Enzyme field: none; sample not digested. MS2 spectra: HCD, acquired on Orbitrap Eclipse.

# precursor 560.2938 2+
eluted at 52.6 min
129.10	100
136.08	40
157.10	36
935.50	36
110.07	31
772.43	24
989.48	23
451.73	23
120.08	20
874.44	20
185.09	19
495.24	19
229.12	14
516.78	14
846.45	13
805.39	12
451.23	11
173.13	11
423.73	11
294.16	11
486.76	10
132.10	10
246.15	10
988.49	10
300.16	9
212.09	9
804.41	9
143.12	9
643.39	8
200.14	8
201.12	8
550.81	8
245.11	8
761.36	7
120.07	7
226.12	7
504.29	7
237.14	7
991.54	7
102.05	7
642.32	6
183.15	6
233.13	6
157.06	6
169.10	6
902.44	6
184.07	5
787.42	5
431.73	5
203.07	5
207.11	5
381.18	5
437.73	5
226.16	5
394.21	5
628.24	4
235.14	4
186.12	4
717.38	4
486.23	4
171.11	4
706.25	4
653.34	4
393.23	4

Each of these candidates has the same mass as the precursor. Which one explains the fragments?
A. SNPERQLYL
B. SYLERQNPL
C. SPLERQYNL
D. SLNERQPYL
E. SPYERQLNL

Result: E, SPYERQLNL. The matched b and y ions number 3 for A, 3 for B, 8 for C, 4 for D and 12 for E.

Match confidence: 0.99
Fragment ions: [(102.05, "E immonium"), (132.10, "y1"), (136.08, "Y immonium"), (157.10, "a2"), (185.09, "b2"), (229.12, "y2-NH3"), (246.15, "y2"), (381.18, "b6++"), (437.73, "b7++"), (486.23, "b8-NH3++"), (516.78, "y8++"), (643.39, "y5"), (761.36, "b6"), (772.43, "y6"), (787.42, "internal PYERQL"), (846.45, "a7"), (874.44, "b7"), (935.50, "y7"), (988.49, "b8")]